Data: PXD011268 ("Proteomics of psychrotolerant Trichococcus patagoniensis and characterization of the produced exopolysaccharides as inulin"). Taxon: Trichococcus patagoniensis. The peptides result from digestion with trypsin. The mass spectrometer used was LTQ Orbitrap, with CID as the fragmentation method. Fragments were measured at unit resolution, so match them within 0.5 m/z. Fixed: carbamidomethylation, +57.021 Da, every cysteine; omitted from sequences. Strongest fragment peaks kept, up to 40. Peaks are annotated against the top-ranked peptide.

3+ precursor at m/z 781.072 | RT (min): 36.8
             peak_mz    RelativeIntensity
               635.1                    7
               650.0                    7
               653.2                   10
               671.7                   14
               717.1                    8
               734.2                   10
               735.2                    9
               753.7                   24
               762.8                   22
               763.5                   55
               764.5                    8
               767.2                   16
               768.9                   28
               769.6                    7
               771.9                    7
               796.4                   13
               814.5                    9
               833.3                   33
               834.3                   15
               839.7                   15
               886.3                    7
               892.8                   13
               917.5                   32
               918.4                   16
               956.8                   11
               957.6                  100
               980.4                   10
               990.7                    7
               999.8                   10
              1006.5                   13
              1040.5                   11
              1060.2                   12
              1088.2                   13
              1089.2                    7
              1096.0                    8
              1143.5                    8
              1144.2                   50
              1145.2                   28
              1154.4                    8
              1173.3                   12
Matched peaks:
| m/z | ion |
|---|---|
| 767.2 | y7 |
| 980.4 | y9 |
| 1040.5 | b19++ |
| 917.5 | b8-NH3 |
| 1143.5 | b10-H2O |
| 918.4 | b8-NH3 isotope |
Best hit: QTITIYDVAREANVSM(+15.99)ATVSR
Reliability: 0.90
Formula: C98H165N29O35S; Share of listed intensity explained: 13%; Bond coverage: 3 of 20; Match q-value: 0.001; From protein: Catabolite control protein A (C8U37_109115, A0A2T5IKK2); Residues: 4-24; Residues the ladder does not order: Q1-A12, N13-V14, S15-V19, S20-R21